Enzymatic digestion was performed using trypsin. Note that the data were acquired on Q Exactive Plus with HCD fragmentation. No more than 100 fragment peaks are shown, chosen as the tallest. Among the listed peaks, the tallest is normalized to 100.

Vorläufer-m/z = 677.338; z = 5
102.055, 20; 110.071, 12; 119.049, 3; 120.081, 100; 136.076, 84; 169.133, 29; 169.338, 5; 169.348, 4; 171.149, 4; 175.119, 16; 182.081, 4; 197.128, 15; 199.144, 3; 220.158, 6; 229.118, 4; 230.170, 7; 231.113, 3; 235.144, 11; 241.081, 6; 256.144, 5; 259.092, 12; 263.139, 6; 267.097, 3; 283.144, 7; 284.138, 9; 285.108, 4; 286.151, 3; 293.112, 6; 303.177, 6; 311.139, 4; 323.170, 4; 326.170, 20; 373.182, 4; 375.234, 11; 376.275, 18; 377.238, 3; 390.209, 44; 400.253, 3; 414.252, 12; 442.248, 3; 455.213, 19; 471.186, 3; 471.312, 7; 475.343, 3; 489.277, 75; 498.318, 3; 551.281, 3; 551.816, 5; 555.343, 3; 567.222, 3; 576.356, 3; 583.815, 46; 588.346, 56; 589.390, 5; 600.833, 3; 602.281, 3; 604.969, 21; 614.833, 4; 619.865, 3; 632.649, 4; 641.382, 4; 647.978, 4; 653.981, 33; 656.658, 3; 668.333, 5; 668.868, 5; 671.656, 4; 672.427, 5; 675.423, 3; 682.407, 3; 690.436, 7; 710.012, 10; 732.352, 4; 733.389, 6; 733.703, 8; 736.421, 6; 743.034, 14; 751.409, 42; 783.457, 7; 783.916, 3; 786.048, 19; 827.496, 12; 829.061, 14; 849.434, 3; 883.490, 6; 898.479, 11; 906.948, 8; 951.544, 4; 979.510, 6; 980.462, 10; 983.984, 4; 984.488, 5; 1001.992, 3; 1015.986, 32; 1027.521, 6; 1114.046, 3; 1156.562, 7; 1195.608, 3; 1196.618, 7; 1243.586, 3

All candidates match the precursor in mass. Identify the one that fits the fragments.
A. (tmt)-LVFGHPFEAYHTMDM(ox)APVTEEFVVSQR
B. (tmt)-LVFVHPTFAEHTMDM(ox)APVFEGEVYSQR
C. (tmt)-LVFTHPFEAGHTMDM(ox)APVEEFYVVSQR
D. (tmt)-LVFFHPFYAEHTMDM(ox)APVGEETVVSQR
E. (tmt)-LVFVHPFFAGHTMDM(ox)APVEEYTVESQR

C
Count the b and y ions that match: 7 for A, 4 for B, 27 for C, 6 for D and 4 for E.

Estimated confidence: near certain, 98%
Interpreted peaks: immonium F 120.08, immonium Y 136.08, y4 489.28, y5 588.35, y3 390.21, y6 751.41, b15^3 653.98, b16^2 1015.99, internal-PV-28 169.13, b14^3 604.97, internal-PVE 326.17, immonium E 102.06, internal-PVEE 455.21, b19^3 786.05, y1 175.12, internal-PV 197.13, b20^3 829.06, b18^3 743.03, internal-EE 259.09, b5^2 414.25, immonium H 110.07, b5 827.50, internal-YV-28 235.14, y7 898.48, b15^2 980.46, b17^3 710.01, b14^2 906.95, y9 1156.56, internal-FY-28 283.14, b4 690.44, cleaved tag 230.17, internal-EE-18 241.08, b11^2 733.39, y2 303.18, y8 1027.52, internal-YV 263.14, b3 589.39, b4-18 672.43, y11-17^2 668.33, y3-17 373.18, internal-VE 229.12, internal-VV-28 171.15, internal-FY 311.14, b18^2 1114.05, y2-17 286.15, internal-VV 199.14, b12^2 783.92, b8^2 600.83, internal-PVEEF 602.28, b13^2 849.43